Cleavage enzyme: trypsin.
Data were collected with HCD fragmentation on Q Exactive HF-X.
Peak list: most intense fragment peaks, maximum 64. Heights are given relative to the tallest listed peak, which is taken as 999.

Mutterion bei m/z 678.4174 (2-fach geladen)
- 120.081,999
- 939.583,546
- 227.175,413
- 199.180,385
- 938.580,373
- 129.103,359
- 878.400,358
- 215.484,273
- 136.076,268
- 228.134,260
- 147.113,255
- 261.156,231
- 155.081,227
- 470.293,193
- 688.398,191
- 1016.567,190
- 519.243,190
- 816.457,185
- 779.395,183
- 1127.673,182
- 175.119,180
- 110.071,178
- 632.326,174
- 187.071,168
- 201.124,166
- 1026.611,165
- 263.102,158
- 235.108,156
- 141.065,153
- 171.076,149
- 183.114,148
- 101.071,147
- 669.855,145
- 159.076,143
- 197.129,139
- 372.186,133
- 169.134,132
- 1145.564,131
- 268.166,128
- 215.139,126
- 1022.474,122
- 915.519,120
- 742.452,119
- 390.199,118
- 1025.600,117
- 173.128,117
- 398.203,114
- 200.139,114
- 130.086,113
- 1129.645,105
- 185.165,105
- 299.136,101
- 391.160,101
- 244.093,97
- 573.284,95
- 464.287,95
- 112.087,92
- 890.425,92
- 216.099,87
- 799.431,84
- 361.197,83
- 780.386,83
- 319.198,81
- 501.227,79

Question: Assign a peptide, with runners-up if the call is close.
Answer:
- LLLTVQGQALTAK (prob. 99%)

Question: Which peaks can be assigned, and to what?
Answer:
101.071 immonium Q
129.103 y1-H2O
130.086 y1-NH3
147.113 y1
199.180 a2
200.139 y2-H2O
201.124 y2-NH3
227.175 b2
319.198 y3
688.398 y7
799.431 y8-NH3
816.457 y8
915.519 y9
1016.567 y10